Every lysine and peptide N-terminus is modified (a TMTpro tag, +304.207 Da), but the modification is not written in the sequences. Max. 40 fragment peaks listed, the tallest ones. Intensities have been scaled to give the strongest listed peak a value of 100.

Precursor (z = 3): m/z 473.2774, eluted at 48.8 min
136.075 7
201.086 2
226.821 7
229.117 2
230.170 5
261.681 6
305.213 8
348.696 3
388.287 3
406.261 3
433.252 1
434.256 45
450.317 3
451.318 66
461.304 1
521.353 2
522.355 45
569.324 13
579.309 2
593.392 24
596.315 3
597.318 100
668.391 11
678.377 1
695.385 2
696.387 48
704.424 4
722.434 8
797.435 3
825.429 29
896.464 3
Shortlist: {"EYVEAAK": "99%"}
Elemental formula: C52[13C]14H106N10[15N]4O19
Calculated monoisotopic mass: 1416.8110 Da
Precursor error: -0.4 ppm
Explained intensity: 93%
Bond coverage: 6 of 6
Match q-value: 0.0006
Protein: Dipeptide transport system permease protein (dppC, Q6MQU7)
Residues: 232-238
Observed mass: 1416.810 Da
Annotation: y1 at 451.318 | y2 at 522.355 | y2²⁺ at 261.681 | y3 at 593.392 | y4 at 722.434 | b1 at 434.256 | b2 at 597.318 | b3 at 696.387 | b4 at 825.429 | b5 at 896.464 | y4-H2O at 704.424 | b2-H2O at 579.309 | b3-H2O at 678.377 | a1 at 406.261 | a2 at 569.324 | a3 at 668.391 | a4 at 797.435 | int EA at 201.086 | int VE at 229.117 | imm Y at 136.075 | whole tag at 305.213

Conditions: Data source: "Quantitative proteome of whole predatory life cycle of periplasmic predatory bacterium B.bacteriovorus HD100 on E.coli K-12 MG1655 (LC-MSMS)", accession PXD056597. Sample from Bdellovibrio bacteriovorus HD100. Sample details: strain: HD100 and K-12 MG1655; material: cell pellet; genotype: wild type; medium: Ca/HEPES buffer. Proteins were proteolysed with trypsin. Recorded on Orbitrap Fusion Lumos.